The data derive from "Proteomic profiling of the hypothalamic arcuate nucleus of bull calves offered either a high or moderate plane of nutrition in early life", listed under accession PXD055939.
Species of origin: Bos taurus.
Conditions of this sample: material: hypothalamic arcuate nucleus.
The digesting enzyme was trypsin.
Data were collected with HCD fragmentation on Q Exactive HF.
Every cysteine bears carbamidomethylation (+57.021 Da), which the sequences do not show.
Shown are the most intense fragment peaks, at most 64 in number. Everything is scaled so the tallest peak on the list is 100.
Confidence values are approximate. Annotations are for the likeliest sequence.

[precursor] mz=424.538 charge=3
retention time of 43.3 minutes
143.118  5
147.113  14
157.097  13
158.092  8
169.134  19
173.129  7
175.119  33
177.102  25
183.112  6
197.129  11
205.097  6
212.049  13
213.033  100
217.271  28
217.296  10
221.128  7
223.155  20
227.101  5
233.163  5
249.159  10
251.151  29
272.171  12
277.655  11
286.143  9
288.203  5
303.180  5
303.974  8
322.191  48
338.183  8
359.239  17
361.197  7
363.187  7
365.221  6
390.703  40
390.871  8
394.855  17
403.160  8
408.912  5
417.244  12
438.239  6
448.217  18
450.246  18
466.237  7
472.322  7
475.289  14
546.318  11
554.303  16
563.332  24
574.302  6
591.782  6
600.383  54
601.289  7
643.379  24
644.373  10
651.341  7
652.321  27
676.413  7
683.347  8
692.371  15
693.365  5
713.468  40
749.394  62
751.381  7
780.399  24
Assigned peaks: {"158.092": "y1-NH3", "175.119": "y1", "277.655": "y4++", "390.703": "y6++", "417.244": "y3", "448.217": "y7++", "554.303": "y4", "591.782": "y10-H2O++", "683.347": "y5", "780.399": "y6"}
ID: AGTFDPEHLER, 99%
Mods: none
Formula: C55H82N16O19
Calculated mass: 1270.5942 Da
Bond coverage: 6 of 10
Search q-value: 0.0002
From protein: MRPL41 protein (MRPL41, A5PJ71)
Taxon: Bos taurus
Precursor neutral mass: 1270.592 Da
Residues the ladder does not order: A1-F4, L9-E10